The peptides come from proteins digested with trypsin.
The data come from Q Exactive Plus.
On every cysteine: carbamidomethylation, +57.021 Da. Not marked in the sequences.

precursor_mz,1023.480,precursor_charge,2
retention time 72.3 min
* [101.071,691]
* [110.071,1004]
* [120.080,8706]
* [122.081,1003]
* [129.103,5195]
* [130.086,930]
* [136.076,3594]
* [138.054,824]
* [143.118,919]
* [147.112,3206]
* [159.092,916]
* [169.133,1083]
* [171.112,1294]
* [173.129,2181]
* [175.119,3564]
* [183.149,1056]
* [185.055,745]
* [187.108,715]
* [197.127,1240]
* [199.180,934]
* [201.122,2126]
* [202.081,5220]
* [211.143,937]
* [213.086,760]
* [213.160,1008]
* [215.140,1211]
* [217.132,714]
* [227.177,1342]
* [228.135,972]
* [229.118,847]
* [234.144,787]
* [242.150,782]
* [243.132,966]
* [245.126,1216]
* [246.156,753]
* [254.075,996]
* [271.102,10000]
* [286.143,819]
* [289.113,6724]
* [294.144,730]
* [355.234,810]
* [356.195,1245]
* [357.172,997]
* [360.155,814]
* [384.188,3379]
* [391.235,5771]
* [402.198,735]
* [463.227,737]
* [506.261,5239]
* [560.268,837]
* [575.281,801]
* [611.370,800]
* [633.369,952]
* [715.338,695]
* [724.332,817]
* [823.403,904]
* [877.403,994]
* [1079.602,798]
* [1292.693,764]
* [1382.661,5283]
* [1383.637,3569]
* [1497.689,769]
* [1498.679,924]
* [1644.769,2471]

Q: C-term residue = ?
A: K, that is, lysine.

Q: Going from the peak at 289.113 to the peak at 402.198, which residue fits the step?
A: The distance between the peaks is 113.085, which fits the residue mass of leucine or isoleucine (L/I), 113.084.

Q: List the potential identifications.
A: SNSIFDPFSLDVW[Dioxidation]DPFK, probability 0.90

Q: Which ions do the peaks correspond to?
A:
immonium F: 120.08
y1-18: 129.10
y1-17: 130.09
y1: 147.11
immonium W: 159.09
int. SI-28: 173.13
b2-17: 185.06
int. SI: 201.12
b2: 202.08
int. DP: 213.09
int. PF-28: 217.13
int. LD: 229.12
int. PF: 245.13
b3-18: 271.10
b3: 289.11
int. FDP: 360.16
b4-18: 384.19
y3: 391.24
b4: 402.20
y4: 506.26
int. PFSLD: 560.27
y5: 724.33
y6: 823.40
y11: 1382.66
y12: 1497.69
y13: 1644.77

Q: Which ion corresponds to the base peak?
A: At m/z 271.102 the ion is b3-18, which denotes the first 3 residues (SNS), charge 1+ after loss of water.